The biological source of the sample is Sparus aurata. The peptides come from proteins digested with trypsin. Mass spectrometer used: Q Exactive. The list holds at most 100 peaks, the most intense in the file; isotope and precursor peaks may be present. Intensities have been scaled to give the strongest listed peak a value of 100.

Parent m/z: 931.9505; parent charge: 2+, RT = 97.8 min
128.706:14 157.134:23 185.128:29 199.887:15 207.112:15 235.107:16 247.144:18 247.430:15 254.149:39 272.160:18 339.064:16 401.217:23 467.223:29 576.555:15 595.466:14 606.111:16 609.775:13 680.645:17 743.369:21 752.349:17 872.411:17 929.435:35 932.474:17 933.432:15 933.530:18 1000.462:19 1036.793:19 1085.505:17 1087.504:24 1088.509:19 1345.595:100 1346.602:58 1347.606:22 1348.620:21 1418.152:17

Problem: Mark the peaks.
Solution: 1345.595: y12, 1346.602: y12 isotope, 254.149: b3-H2O, 929.435: y7, 467.223: y3, 185.128: b2, 1087.504: y9, 157.134: a2, 401.217: b4-H2O, 1347.606: y12 2nd isotope, 743.369: y5, 1348.620: y12 3rd isotope, 1088.509: y9 isotope, 1000.462: y8, 247.144: int FV, 272.160: b3, 872.411: y6, 235.107: int SF, 207.112: int SF-CO

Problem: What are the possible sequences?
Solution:
#1 AISFVGSNSAGEYIYER 99%

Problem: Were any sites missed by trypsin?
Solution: There are none.

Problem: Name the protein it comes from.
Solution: Methylmalonate-semialdehyde/malonate-semialdehyde dehydrogenase [acylating], mitochondrial (ALDH6A1, A0A671YPH3), residues 246 to 262.